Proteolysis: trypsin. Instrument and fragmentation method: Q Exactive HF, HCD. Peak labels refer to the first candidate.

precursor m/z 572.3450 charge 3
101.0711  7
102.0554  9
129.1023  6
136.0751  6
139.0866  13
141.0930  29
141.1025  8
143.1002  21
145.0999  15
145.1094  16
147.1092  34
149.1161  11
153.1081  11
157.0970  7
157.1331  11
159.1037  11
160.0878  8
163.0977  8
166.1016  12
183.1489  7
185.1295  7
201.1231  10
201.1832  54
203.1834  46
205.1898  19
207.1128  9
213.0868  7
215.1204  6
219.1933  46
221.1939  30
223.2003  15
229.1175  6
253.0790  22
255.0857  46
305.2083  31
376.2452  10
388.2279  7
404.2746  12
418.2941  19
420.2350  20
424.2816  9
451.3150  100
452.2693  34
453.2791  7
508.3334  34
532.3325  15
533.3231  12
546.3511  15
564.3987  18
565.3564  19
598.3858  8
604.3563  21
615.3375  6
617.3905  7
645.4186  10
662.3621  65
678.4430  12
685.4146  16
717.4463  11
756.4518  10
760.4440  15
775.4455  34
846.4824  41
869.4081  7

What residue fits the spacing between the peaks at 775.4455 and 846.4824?
Gap: 71.0369 | Match: alanine (A) | Residue mass: 71.0371

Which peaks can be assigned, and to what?
m/z 451.3150: y1
m/z 598.3858: y2
m/z 685.4146: y3
m/z 756.4518: y4
m/z 420.2350: b1
m/z 533.3231: b2
m/z 662.3621: b3
m/z 775.4455: b4
m/z 846.4824: b5
m/z 102.0554: immonium E
m/z 305.2083: cleaved tag

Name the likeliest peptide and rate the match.
(+304.21)-DLELAIASFK(+304.21)
Reliability: very high, 99%

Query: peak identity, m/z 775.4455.
For m/z 775.4455, the assignment is b4: the first 4 residues (DLEL), charge 1+.

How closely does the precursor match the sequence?
The theoretical m/z is 572.3448, which gives an error of +0.3 ppm.

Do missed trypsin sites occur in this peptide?
Zero missed sites.